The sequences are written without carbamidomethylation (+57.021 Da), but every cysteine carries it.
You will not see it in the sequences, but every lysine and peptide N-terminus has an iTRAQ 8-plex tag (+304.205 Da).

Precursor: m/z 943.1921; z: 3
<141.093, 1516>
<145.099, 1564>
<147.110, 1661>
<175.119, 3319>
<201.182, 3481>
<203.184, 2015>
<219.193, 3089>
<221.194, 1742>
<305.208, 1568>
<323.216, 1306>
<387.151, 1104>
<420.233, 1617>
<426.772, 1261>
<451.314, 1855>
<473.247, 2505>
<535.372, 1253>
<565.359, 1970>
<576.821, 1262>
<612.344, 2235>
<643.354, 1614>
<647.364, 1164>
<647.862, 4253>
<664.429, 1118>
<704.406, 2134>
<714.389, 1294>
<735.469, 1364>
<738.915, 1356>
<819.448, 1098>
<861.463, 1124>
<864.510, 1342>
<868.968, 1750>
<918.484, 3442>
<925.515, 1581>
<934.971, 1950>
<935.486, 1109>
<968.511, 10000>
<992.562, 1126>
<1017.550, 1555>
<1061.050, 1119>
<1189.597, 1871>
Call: KDEGNAALSAGNVQEAVNK - 0.99
Elemental formula: C99[13C]21H203N34[15N]3O40
Theoretical neutral mass: 2826.5604 Da
Error: -2.1 ppm
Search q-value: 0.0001
Source protein: Putative stress-induced-phosphoprotein 1 (C7M84_005986, A0A423TG20)
Location: 12-30
Species: Penaeus vannamei
Neutral mass: 2826.554 Da
Peptide ends: one end was not made by the enzyme
Explained peaks: 647.862 is b7 2+, 612.344 is b6 2+, 704.406 is b8 2+, 565.359 is y2, 451.314 is y1, 868.968 is b12 2+, 735.469 is y4, 738.915 is b9-H2O 2+, 864.510 is y5, 576.821 is b5 2+, 426.772 is b2 2+, 992.562 is y6, 664.429 is y3

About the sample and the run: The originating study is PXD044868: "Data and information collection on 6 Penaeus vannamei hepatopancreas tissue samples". The sample was sourced from Penaeus vannamei. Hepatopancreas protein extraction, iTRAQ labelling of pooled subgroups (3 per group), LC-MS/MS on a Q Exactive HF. The sample: material: hepatopancreas; treatment: white spot syndrome virus infection; time: 12 h post infection. The peptides come from proteins digested with trypsin. The instrument in this experiment was Q Exactive HF.